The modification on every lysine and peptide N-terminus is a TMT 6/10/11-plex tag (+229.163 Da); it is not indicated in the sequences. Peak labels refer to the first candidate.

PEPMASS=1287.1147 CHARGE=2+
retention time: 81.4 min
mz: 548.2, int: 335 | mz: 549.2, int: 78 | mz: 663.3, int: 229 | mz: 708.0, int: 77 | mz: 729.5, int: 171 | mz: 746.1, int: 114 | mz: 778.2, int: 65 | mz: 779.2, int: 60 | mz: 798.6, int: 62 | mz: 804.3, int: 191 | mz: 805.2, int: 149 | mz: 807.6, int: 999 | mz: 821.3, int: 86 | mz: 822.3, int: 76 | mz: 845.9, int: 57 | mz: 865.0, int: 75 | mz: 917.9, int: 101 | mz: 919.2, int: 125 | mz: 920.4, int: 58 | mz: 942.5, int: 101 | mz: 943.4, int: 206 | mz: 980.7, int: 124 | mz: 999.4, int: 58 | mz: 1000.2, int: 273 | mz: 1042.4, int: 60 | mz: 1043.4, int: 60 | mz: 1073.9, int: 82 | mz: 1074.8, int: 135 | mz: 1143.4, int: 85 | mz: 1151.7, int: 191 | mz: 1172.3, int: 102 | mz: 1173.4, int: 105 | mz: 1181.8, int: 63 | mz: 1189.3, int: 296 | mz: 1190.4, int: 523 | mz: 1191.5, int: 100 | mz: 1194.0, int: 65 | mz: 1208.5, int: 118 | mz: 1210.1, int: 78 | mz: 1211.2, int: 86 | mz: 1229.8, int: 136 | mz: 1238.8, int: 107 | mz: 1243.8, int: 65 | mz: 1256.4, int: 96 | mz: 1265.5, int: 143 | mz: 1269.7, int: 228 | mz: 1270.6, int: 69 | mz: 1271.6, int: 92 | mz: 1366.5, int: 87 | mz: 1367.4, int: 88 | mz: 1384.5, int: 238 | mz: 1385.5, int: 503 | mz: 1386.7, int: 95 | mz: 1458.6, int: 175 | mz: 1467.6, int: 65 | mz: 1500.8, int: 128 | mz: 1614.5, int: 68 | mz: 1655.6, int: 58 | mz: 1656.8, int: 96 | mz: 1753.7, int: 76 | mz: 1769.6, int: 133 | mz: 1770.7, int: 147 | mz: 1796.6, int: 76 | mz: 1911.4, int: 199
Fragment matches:
* 548.2 = y3 +ATK
* 663.3 = y4 +D
* 778.2 = y5 +D
* 1042.4 = y7 +TY
* 1384.5 = y10 +GVW
* 1655.6 = y13 +GVD
* 1769.6 = y14 +N
* 1000.2 = y16 2+ +ND
* 804.3 = b5
* 1189.3 = b9
* 1366.5 = y10-H2O
* 1367.4 = y10-NH3
* 1172.3 = b9-NH3
* 1614.5 = b13-H2O
* 549.2 = y3 M+1
* 1770.7 = y14 M+1
Match: Q[Ammonia-loss]YANDNGVDGVWTYDDATK, very low; else QYAN[Ammonia-loss]DNGVDGVWTYDDATK, very low; else QYANDN[Ammonia-loss]GVDGVWTYDDATK, very low
Positional isomers that this scan does not fully resolve.

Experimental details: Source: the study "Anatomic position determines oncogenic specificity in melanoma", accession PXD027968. The sample under study is from Homo sapiens. Cell lysis, anti-V5 immunoprecipitation on Protein G beads, on-bead trypsin/LysC digestion, TMT11-plex labelling, high-pH reversed-phase fractionation into 4 fractions; EASY-nLC 1200 with Orbitrap Fusion Lumos, MS3 SPS. Digestion of the proteins employed trypsin. Which instrument and fragmentation? Orbitrap Fusion Lumos and CID. Fragment m/z values are accurate only to about 0.5.